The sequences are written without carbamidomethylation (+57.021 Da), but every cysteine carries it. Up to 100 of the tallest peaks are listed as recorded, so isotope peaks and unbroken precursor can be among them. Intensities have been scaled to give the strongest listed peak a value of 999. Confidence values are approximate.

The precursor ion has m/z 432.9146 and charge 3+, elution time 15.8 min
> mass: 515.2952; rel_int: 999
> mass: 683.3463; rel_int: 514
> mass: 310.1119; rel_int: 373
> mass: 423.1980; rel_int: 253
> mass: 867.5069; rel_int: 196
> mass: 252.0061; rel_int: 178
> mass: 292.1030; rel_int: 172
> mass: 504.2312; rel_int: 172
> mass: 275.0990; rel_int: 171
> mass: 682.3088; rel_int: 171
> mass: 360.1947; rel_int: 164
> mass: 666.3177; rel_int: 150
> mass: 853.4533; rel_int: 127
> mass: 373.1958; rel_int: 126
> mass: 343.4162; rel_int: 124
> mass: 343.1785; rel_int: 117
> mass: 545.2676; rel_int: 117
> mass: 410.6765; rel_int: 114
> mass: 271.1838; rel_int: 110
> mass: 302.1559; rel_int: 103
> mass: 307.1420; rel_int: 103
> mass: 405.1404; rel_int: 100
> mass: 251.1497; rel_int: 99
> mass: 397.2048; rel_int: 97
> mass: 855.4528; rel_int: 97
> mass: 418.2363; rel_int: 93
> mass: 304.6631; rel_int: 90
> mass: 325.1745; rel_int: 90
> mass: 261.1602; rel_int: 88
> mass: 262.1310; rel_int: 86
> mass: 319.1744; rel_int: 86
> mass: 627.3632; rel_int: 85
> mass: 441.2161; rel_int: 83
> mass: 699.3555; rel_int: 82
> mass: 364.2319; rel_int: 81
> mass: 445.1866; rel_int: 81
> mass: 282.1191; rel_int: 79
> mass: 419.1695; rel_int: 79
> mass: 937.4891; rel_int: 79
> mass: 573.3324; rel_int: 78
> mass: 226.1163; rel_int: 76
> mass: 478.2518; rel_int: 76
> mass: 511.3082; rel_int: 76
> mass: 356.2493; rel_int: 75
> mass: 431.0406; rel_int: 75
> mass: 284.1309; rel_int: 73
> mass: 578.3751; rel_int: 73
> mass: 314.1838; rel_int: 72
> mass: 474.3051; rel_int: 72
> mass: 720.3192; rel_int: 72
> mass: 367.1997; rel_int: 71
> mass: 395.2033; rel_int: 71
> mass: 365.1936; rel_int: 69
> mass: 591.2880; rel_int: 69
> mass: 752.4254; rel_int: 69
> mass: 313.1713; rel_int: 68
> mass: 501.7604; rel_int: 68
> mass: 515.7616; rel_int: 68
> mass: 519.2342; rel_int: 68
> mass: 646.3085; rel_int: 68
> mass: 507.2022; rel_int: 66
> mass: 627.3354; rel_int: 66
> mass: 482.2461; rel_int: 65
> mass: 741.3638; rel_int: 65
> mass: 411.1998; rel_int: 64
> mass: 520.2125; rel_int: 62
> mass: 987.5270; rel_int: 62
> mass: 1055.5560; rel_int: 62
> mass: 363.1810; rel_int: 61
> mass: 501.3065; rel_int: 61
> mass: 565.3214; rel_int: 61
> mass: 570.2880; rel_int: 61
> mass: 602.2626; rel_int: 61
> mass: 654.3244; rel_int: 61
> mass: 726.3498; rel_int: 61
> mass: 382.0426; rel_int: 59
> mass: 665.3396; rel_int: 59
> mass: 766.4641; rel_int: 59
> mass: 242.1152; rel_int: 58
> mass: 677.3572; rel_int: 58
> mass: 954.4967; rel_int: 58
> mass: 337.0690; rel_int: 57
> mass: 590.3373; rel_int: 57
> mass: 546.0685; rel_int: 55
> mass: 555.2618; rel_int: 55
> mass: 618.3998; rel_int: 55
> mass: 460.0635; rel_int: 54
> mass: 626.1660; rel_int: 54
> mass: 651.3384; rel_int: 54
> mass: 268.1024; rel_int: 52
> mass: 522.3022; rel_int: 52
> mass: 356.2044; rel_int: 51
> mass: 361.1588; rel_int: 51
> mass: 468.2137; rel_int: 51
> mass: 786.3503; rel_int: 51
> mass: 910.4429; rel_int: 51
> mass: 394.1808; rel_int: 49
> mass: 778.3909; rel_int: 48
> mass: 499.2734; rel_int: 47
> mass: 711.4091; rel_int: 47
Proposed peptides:
* KLTTGIGDHLNK (probable, 90%)
PTMs: none | Formula: C56H97N17O18 | Cleavages seen: 7 of 11 | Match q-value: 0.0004
Assigned peaks: 261.1602 y2, 304.6631 y5-H2O²⁺, 501.3065 b5, 511.3082 y4, 665.3396 y6-H2O, 666.3177 y6-NH3, 683.3463 y6, 853.4533 y8, 937.4891 y9-NH3, 954.4967 y9, 1055.5560 y10

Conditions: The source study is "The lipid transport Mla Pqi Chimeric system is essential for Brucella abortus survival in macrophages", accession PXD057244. The sample analysed here came from Brucella abortus. Sample conditions: material: cell lysate; extract: Strep-tag affinity pull-down of MpcA (MagStrep XT beads). The protein sample was treated with trypsin for digestion. The spectra were recorded on timsTOF Pro.